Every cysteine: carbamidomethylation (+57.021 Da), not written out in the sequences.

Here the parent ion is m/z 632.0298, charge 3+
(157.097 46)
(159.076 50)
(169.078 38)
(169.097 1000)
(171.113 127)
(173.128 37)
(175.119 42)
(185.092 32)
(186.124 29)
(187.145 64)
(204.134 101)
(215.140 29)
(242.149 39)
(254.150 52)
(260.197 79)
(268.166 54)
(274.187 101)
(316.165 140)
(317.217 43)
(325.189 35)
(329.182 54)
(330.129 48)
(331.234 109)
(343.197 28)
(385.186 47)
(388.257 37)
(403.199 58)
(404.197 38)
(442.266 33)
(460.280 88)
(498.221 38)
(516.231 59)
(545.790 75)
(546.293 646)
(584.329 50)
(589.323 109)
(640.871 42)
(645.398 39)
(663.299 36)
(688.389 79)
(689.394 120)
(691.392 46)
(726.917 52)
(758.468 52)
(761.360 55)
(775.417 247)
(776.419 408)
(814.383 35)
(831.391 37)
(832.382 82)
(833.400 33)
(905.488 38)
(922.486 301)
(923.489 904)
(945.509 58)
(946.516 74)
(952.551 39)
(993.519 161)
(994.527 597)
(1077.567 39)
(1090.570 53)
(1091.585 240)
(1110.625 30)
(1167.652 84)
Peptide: ASLGLATIGSAGHLGTVALGK [90%]
Molecular formula: C83H144N24O26
Calculated monoisotopic mass: 1893.0684 Da
Precursor mass error: -0.4 ppm
Share of listed intensity explained: 11%
Bonds covered: 13 of 20
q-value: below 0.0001
Protein: Extra-cytoplasmic Solute Receptor (bug, Q1LMH8)
Taxon: Cupriavidus metallidurans
Order taken from the database: A1-S2, L3-G4, S10-A11, G12-H13, G15-V17, G20-K21
What each peak is: 159.076 is b2 | 186.124 is y2-H2O | 204.134 is y2 | 254.150 is b3-H2O | 317.217 is y3 | 329.182 is b4 | 388.257 is y4 | 442.266 is b5 | 584.329 is y13^2 | 640.871 is y14^2 | 645.398 is y7 | 691.392 is y15^2 | 726.917 is y16^2 | 758.468 is y8 | 952.551 is y10 | 1110.625 is y12 | 1167.652 is y13
Probable co-eluting peptide: GIPAFSVEEALK (2+), giving 171.113 is b2 | 260.197 is y2 | 268.166 is b3 | 331.234 is y3 | 688.389 is y6 | 775.417 is y7 | 922.486 is y8 | 993.519 is y9 | 1090.570 is y10

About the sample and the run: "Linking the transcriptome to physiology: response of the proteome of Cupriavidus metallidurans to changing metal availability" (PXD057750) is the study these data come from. The biological source of the sample is Cupriavidus metallidurans CH34. Sample details: medium: Tris-buffered mineral salt medium with sodium gluconate. For digestion, trypsin was used. Data were collected with HCD fragmentation on Orbitrap Exploris 480.